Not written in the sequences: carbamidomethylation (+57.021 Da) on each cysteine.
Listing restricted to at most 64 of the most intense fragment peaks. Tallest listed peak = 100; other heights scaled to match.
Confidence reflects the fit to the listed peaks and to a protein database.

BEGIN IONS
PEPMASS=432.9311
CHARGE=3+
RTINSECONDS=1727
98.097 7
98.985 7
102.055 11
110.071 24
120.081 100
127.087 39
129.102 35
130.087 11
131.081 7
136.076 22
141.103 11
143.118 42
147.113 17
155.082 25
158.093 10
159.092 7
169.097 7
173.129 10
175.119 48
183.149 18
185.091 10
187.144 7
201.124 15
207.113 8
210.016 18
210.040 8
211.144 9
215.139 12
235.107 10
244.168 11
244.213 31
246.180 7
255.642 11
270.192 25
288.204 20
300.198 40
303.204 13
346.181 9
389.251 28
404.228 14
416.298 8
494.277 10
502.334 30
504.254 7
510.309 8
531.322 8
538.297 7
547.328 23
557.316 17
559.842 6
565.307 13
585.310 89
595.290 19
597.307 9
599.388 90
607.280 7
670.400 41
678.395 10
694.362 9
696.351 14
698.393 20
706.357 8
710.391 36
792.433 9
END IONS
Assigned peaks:
- y1-NH3, 158.09
- y1, 175.12
- b6-H2O++, 255.64
- y2-H2O, 270.19
- y2, 288.20
- y5++, 300.20
- y3, 389.25
- y4, 502.33
- a7, 557.32
- b7, 585.31
- y5, 599.39
- a8, 670.40
- b8, 698.39
Possible sequences:
  RAAATGGLPLTLR (confident)
Molecular formula: C56H101N19O16
Precursor mass error: +3.2 ppm
Share of listed intensity explained: 37%
Backbone bonds with an ion: 6 of 12
Protein match: DNA replication licensing factor MCM2 (TGGT1_214970, S7W5U3)
Residues: 870-882

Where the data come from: Organism: Toxoplasma gondii GT1. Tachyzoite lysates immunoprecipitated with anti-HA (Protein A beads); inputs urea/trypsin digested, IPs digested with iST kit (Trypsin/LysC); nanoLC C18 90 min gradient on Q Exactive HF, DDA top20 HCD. The sample: material: tachyzoites. Cleaved with trypsin.